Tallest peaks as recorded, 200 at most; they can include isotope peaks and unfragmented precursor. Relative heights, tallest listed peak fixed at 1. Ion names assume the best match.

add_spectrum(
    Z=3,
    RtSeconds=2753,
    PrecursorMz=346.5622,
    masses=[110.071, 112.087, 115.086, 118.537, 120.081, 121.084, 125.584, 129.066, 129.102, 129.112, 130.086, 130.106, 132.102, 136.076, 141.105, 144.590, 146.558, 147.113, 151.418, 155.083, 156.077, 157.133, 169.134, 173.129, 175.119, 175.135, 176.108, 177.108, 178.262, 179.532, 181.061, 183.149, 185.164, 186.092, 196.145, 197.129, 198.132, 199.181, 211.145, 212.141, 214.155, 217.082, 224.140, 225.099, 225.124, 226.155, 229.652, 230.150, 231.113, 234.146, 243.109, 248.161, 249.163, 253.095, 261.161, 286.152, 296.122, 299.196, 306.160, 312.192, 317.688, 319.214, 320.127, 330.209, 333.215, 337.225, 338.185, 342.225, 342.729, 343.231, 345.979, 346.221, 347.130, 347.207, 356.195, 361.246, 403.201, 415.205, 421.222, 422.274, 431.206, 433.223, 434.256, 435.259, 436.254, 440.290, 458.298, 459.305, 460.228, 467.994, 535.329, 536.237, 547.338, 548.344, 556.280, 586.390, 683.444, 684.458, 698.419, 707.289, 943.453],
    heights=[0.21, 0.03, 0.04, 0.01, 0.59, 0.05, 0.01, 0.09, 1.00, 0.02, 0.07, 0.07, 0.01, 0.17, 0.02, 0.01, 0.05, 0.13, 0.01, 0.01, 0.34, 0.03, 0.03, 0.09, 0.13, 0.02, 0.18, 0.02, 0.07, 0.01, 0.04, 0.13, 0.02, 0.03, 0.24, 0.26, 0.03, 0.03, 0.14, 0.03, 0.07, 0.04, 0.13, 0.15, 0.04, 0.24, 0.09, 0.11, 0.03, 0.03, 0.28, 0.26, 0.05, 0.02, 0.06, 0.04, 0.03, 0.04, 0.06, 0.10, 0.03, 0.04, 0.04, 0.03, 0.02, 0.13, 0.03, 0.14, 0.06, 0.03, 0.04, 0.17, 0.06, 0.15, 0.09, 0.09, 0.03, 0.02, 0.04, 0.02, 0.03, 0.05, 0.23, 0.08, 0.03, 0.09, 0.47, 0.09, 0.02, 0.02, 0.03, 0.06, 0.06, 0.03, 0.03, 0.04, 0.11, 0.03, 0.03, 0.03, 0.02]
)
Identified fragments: 147.113 [y1 +K], 248.161 [y2 +T], 361.246 [y3 +L], 458.298 [y4 +P], 229.652 [y4 2+], 586.390 [y5 +K], 683.444 [y6 +P], 342.225 [y6 2+], 129.102 [y1-H2O], 130.086 [y1-NH3], 230.150 [y2-H2O], 343.231 [y3-H2O], 440.290 [y4-H2O], 224.140 [b2-H2O], 225.124 [b2-NH3], 337.225 [b3-H2O], 214.155 [a2], 312.192 [PLT internal], 130.106 [y1-H2O M+1], 249.163 [y2 M+1], 342.729 [y6 2+ M+1], 459.305 [y4 M+1]
Proposed peptide: QILPKPLTK - 0.99
Elemental formula: C49H88N12O12
Calculated monoisotopic mass: 1036.6645 Da
Matched intensity: 36%
Protein match: Putative Polycomb group protein ASXL2 (ASXL2, Q76L83)
Position in protein: 966-974
Neutral mass: 1036.665 Da
Residues whose order the peaks leave open: Q1-L3

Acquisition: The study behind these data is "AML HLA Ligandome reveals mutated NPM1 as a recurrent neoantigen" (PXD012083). Origin (species): Homo sapiens. Data were acquired on peptides that had not been treated with a protease. Ion dissociation was performed by HCD.